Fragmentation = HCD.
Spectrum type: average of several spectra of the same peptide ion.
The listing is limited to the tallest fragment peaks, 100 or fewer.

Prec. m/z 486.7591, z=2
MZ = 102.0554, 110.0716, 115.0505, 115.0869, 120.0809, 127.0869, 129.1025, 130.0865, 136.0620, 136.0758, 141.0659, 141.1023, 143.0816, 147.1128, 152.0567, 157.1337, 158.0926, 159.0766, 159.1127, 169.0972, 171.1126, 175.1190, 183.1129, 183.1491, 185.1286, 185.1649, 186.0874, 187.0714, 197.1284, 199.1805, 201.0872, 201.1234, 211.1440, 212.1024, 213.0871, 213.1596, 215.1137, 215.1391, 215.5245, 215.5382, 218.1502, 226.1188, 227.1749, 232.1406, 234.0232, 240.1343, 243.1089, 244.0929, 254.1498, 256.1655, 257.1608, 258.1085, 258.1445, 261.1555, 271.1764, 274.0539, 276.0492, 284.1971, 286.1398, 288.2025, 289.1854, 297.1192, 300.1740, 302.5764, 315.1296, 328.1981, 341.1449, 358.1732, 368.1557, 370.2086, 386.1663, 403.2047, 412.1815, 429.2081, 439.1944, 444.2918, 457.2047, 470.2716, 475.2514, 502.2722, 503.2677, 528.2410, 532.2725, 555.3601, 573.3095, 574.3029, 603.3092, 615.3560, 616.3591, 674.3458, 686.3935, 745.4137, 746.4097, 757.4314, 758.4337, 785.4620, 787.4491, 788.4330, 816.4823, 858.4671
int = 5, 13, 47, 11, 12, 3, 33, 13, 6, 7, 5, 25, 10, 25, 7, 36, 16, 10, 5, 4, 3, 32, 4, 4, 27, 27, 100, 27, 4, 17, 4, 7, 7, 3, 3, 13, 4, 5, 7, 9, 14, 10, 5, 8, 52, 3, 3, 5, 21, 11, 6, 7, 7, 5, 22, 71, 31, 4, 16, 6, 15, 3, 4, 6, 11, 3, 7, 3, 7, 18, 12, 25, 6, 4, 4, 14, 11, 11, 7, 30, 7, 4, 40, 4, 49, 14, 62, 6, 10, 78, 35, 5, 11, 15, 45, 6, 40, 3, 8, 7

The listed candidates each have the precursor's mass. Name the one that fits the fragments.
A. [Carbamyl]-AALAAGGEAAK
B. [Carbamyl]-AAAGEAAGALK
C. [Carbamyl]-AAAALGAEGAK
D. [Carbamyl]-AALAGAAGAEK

Candidate A.

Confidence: secure
Annotated peaks: Imm-E 102.0554, b(1) 115.0505, y(1)-18 129.1025, y(1)-17 130.0865, y(1) 147.1128, a(2) 158.0926, b(2) 186.0874, y(2)-17 201.1234, y(2) 218.1502, GGE internal 244.0929, ALA internal 256.1655, GEA internal 258.1085, a(3) 271.1764, y(3) 289.1854, AGGE internal 315.1296, b(4) 370.2086, y(5) 475.2514, y(6) 532.2725, y(7) 603.3092, y(8) 674.3458, y(10) 858.4671